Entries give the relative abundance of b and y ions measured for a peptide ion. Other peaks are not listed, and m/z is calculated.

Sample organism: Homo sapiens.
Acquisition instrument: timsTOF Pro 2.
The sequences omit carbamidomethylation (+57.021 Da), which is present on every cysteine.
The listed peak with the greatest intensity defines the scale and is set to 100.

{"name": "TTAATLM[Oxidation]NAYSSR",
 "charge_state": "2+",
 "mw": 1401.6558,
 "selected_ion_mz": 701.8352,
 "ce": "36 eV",
 "mzs": [274.1397, 349.1830, 446.2245, 512.2463, 559.3086, 583.2834, 697.3264, 706.3440, 820.3870, 844.3618, 891.4241, 957.4459, 1058.4935, 1129.5306, 1200.5677],
 "intensities": [38, 73, 54, 61, 57, 82, 56, 12, 70, 100, 39, 43, 24, 29, 14],
 "label": ["b3", "y3", "b5", "y4", "b6", "y5", "y6", "b7", "b8", "y7", "b9", "y8", "y9", "y10", "y11"]}

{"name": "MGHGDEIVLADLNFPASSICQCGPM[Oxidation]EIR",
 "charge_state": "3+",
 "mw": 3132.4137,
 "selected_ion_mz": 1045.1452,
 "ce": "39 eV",
 "mzs": [417.2456, 476.7315, 498.1765, 503.7259, 583.7412, 626.3055, 627.2191, 661.3338, 683.3270, 718.3552, 727.3152, 740.3032, 756.8612, 811.3602, 839.3716, 840.9061, 878.3859, 884.4222, 884.8944, 927.9382, 952.4557, 984.4802, 998.4579, 1023.4928, 1055.9713, 1091.4899, 1128.5248, 1148.0320, 1166.4751, 1208.5402, 1279.5592, 1285.5773, 1524.6604],
 "intensities": [52, 39, 35, 7, 18, 42, 28, 51, 24, 29, 44, 34, 62, 29, 44, 39, 37, 29, 42, 39, 23, 37, 45, 42, 100, 48, 18, 37, 45, 33, 28, 20, 41],
 "label": ["y3", "b9^2", "b5", "y8^2", "y9^2", "b12^2", "b6", "y5", "b13^2", "y6", "y12^2", "b7", "b14^2", "y14^2", "b8", "b16^2", "y7", "b17^2", "y15^2", "b18^2", "b9", "b19^2", "y17^2", "b10", "y18^2", "y19^2", "b21^2", "y20^2", "y9", "b22^2", "y10", "b24^2", "y13"]}

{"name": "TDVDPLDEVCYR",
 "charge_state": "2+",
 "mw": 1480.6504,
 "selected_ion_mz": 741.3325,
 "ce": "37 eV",
 "mzs": [217.0819, 316.1503, 431.1772, 498.2129, 528.2300, 597.2814, 641.3141, 726.3239, 756.3410, 841.3509, 885.3836, 954.4349, 984.4520, 1051.4877, 1166.5146, 1265.5830, 1307.5460],
 "intensities": [40, 54, 100, 46, 30, 15, 6, 30, 30, 20, 15, 38, 18, 63, 8, 25, 17],
 "label": ["b2", "b3", "b4", "y3", "b5", "y4", "b6", "y5", "b7", "y6", "b8", "y7", "b9", "y8", "y9", "y10", "b11"]}

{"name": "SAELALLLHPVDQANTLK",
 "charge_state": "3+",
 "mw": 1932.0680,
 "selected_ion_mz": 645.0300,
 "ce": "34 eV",
 "mzs": [288.1190, 361.2445, 561.7988, 585.3243, 618.3408, 674.3832, 674.8828, 731.4248, 766.9434, 823.4854, 888.0067, 985.5313, 1122.5902],
 "intensities": [51, 60, 50, 100, 66, 49, 56, 53, 57, 77, 43, 39, 37],
 "label": ["b3", "y3", "y10^2", "b6", "y11^2", "y6", "y12^2", "y13^2", "y14^2", "y15^2", "y16^2", "y9", "y10"]}

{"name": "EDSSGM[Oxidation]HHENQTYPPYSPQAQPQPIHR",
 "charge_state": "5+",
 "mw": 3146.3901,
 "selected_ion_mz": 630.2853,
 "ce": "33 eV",
 "mzs": [425.2619, 522.3147, 537.7938, 586.3202, 634.7335, 685.2573, 747.4260, 759.8942, 808.4206, 875.4846, 946.5217, 1171.6331],
 "intensities": [55, 31, 55, 66, 72, 28, 100, 69, 76, 27, 52, 32],
 "label": ["y3", "y4", "y9^2", "y10^2", "b11^2", "b12^2", "y6", "y13^2", "y14^2", "y7", "y8", "y10"]}

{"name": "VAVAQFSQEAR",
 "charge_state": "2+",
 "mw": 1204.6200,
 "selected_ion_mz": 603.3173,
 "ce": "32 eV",
 "mzs": [270.1812, 341.2183, 469.2769, 503.2572, 590.2892, 616.3453, 703.3774, 737.3577, 831.4359, 865.4163, 936.4534, 960.4785, 1035.5217],
 "intensities": [89, 66, 76, 37, 100, 55, 55, 85, 52, 65, 61, 91, 7],
 "label": ["b3", "b4", "b5", "y4", "y5", "b6", "b7", "y6", "b8", "y7", "y8", "b9", "y9"]}

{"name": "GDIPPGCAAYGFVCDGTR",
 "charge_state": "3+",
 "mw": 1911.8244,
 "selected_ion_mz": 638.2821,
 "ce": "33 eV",
 "mzs": [286.1397, 333.1881, 383.1925, 448.2150, 480.2453, 608.2457, 697.2974, 707.3141, 717.3005, 765.8268, 768.3345, 814.3532, 839.3716, 854.3825, 911.4040, 1002.4349, 1059.4564, 1074.4673, 1206.5248],
 "intensities": [14, 32, 40, 40, 50, 100, 33, 34, 44, 44, 19, 44, 34, 39, 19, 27, 22, 41, 21],
 "label": ["b3", "y3", "b4", "y4", "b5", "y5", "b7", "y6", "y13^2", "y14^2", "b8", "y15^2", "b9", "y7", "y8", "b10", "b11", "y9", "b12"]}

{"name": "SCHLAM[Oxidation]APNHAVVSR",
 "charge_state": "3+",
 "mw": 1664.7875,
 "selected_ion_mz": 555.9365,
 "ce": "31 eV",
 "mzs": [248.0699, 334.6956, 361.2194, 385.1289, 440.2434, 460.2878, 475.7620, 498.2129, 531.3250, 549.2797, 568.2422, 569.2501, 584.7982, 641.3403, 653.2950, 668.3839, 709.8697, 716.2855, 782.4268, 787.3226, 879.4796, 950.5167, 998.4183],
 "intensities": [48, 95, 43, 38, 17, 42, 37, 62, 100, 40, 56, 42, 35, 37, 38, 56, 67, 48, 28, 47, 22, 3, 21],
 "label": ["b2", "y6^2", "y3", "b3", "y8^2", "y4", "y9^2", "b4", "y5", "y10^2", "b10^2", "b5", "y11^2", "y12^2", "b12^2", "y6", "y13^2", "b6", "y7", "b7", "y8", "y9", "b9"]}

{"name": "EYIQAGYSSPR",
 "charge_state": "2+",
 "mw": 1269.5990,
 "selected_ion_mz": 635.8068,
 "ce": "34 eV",
 "mzs": [406.1973, 446.2358, 609.2991, 662.3144, 666.3206, 737.3577, 865.4163, 912.4098, 978.5003, 999.4418],
 "intensities": [61, 88, 100, 81, 99, 79, 54, 40, 62, 42],
 "label": ["b3", "y4", "y5", "b6", "y6", "y7", "y8", "b8", "y9", "b9"]}

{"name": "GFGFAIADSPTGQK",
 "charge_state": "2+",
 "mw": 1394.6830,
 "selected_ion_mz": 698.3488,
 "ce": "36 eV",
 "mzs": [262.1186, 332.1928, 409.1870, 530.2933, 593.3082, 617.3253, 664.3453, 732.3522, 779.3723, 803.3894, 916.4734, 987.5106],
 "intensities": [44, 53, 64, 65, 56, 50, 84, 72, 46, 100, 58, 55],
 "label": ["b3", "y3", "b4", "y5", "b6", "y6", "b7", "y7", "b8", "y8", "y9", "y10"]}

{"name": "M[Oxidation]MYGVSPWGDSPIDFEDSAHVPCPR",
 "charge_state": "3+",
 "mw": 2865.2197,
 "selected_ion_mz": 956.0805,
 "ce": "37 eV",
 "mzs": [279.0832, 442.1465, 499.1680, 529.2551, 584.2642, 598.2364, 628.3235, 685.2684, 820.3803, 863.8963, 921.4098, 923.4516, 949.9205, 968.4005, 1025.4220, 1042.9602, 1091.4866, 1135.0026, 1227.4810, 1314.5896, 1429.6165],
 "intensities": [69, 24, 50, 50, 36, 100, 31, 78, 43, 19, 37, 37, 30, 57, 25, 45, 46, 50, 17, 7, 30],
 "label": ["b2", "b3", "b4", "y4", "y10^2", "b5", "y5", "b6", "y14^2", "y15^2", "y16^2", "y8", "y17^2", "b8", "b9", "y18^2", "y19^2", "y20^2", "b11", "y11", "y12"]}

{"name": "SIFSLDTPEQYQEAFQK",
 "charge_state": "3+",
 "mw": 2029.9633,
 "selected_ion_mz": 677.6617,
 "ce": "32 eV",
 "mzs": [275.1714, 348.1918, 422.2398, 435.2238, 493.2769, 521.2537, 548.3079, 622.3195, 634.3013, 684.8251, 750.3781, 764.3825, 842.3967, 913.4414, 915.9308, 972.4729, 990.4778, 1041.5000, 1267.5953],
 "intensities": [51, 90, 58, 50, 67, 100, 23, 76, 74, 38, 98, 68, 48, 85, 62, 47, 44, 45, 32],
 "label": ["y2", "b3", "y3", "b4", "y4", "y8^2", "b5", "y5", "y10^2", "y11^2", "y6", "b7", "y14^2", "y7", "y15^2", "y16^2", "b9", "y8", "y10"]}

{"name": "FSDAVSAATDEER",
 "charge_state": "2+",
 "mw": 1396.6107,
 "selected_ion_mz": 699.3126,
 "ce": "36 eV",
 "mzs": [304.1616, 350.1347, 421.1718, 520.2402, 607.2722, 649.2787, 678.3093, 720.3159, 749.3464, 791.3530, 850.3941, 878.3850, 977.4534, 1048.4906, 1163.5175],
 "intensities": [17, 100, 83, 41, 37, 41, 42, 57, 91, 43, 54, 94, 83, 31, 26],
 "label": ["y2", "b3", "b4", "b5", "b6", "y5", "b7", "y6", "b8", "y7", "b9", "y8", "y9", "y10", "y11"]}

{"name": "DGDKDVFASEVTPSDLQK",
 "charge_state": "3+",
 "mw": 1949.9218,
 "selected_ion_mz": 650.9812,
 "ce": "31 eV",
 "mzs": [275.1714, 388.2554, 389.1743, 394.7111, 424.6929, 468.2089, 531.2045, 532.7302, 582.2644, 590.3144, 630.2729, 632.7882, 687.3672, 777.3414, 788.4149, 848.3785, 887.4833, 935.4105, 1016.5259, 1064.4531, 1103.5579, 1163.5215, 1264.5692],
 "intensities": [28, 22, 26, 37, 38, 26, 13, 44, 25, 17, 28, 26, 100, 19, 56, 88, 17, 13, 13, 16, 20, 11, 9],
 "label": ["y2", "y3", "b7^2", "y7^2", "b8^2", "b9^2", "b5", "b10^2", "b11^2", "y5", "b6", "b12^2", "y6", "b7", "y7", "b8", "y8", "b9", "y9", "b10", "y10", "b11", "b12"]}